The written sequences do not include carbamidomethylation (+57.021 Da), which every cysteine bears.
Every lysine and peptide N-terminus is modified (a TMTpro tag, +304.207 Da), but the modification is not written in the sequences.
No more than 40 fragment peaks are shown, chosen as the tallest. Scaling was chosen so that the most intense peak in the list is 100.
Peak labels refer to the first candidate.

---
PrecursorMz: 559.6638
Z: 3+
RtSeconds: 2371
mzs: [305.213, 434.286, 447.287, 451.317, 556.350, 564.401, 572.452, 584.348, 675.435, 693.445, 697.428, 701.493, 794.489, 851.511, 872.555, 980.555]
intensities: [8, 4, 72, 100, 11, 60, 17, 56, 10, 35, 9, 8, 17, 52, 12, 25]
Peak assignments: intact tag (305.213) | b2 (447.287) | y1 (451.317) | a3 (556.350) | y2 (564.401) | b3 (584.348) | y3-H2O (675.435) | y3 (693.445) | b4 (697.428) | y4 (794.489) | y5 (851.511) | y6 (980.555)
Rank 1: AAHLEGTELK - secure, 99%
Molecular formula: C62[13C]14H127N15[15N]4O22 | Mass error: -3.5 ppm | Intensity explained: 92% | Source protein: Cell migration-inducing and hyaluronan-binding protein (CEMIP, Q8WUJ3)

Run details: The material is from Homo sapiens. The study asks how cancer-associated fibroblasts make EML4-ALK-driven non-small cell lung cancer cells resistant to ALK kinase inhibitors. Cell-type-specific labelling with amino acid precursors (CTAP) was combined with TMTpro 16-plex expression proteomics to compare cancer cells in monoculture and in coculture with fibroblasts, treated with vehicle (DMSO) or an ALK inhibitor, with 4 replicates each. All runs here are high-pH fractions of one multiplexed pool. The digesting enzyme was trypsin. Mass spectrometer: Q Exactive.